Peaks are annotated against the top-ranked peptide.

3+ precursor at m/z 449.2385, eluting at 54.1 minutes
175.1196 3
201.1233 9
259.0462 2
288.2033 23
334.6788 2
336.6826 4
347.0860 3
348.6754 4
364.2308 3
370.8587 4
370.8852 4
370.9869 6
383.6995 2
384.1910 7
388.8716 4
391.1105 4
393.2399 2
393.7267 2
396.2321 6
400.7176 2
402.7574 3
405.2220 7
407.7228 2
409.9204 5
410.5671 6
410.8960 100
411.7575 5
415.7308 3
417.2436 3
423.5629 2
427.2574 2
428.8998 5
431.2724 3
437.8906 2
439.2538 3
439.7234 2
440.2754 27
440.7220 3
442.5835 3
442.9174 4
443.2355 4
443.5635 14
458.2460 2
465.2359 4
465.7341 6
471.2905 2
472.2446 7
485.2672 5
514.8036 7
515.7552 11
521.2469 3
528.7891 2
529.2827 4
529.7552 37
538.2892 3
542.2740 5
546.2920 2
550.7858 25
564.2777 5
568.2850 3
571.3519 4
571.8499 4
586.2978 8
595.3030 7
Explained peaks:
175.1196	y1 +R
288.2033	y2 +L
417.2436	y3 +E
546.2920	y4 +E
415.7308	y6²⁺ +RQ
410.8960	y9³⁺ +LMR
336.6826	b5²⁺
400.7176	b6²⁺ +Q
465.2359	b7²⁺ +E
529.7552	b8²⁺ +E
586.2978	b9²⁺ +L
485.2672	y7-NH3²⁺
550.7858	y8-NH3²⁺
521.2469	b8-NH3²⁺
201.1233	a2
443.2355	parent-H2O³⁺
443.5635	parent-NH3³⁺
Putative peptide: DLMRRQEELR
Assignment confidence: secure, 99%
Precursor mass error: +0.3 ppm | Share of listed intensity explained: 54% | Bond coverage: 7 of 9 | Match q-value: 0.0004 | Residues the ladder does not order: L2-R4

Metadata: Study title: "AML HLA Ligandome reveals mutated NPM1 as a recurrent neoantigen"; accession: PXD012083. The sample was sourced from Homo sapiens. The peptides were measured without protease digestion. Fragmentation mode: CID.